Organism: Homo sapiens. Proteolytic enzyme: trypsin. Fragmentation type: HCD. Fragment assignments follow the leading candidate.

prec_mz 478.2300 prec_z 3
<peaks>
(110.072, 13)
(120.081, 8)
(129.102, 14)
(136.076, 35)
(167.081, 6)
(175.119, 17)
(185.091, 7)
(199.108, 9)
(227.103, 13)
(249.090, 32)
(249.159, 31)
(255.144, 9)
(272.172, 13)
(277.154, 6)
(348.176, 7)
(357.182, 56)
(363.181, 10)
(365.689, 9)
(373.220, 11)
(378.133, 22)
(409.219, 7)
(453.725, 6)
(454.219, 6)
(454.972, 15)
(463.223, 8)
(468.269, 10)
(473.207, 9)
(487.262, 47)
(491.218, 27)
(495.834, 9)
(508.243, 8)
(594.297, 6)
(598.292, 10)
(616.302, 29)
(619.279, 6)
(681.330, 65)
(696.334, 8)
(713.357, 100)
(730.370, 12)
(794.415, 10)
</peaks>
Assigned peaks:
175.12  y1 +R
272.17  y2 +P
373.22  y3 +T
487.26  y4 +N
616.30  y5 +E
713.36  y6 +P
357.18  y6++
249.09  b2 +M[+15.9949]T
378.13  b3 +E
491.22  b4 +I
619.28  b5 +Q
255.14  y2-NH3
598.29  y5-H2O
696.33  y6-NH3
348.18  y6-H2O++
463.22  y8-NH3++
185.09  b2-CH4SO
473.21  b4-H2O
199.11  TP internal
227.10  PE internal
Candidates, best first:
1) M[+15.9949]TEIQTPENTPR: very strong, 99%
Mass error: +1.2 ppm
Explained intensity: 61%
Backbone bonds with an ion: 10 of 11
From protein: Structural maintenance of chromosomes protein 4 (SMC4, Q9NTJ3)
Organism: Homo sapiens
Precursor neutral mass: 1431.668 Da
Order not fixed by the main ion series: M1-T2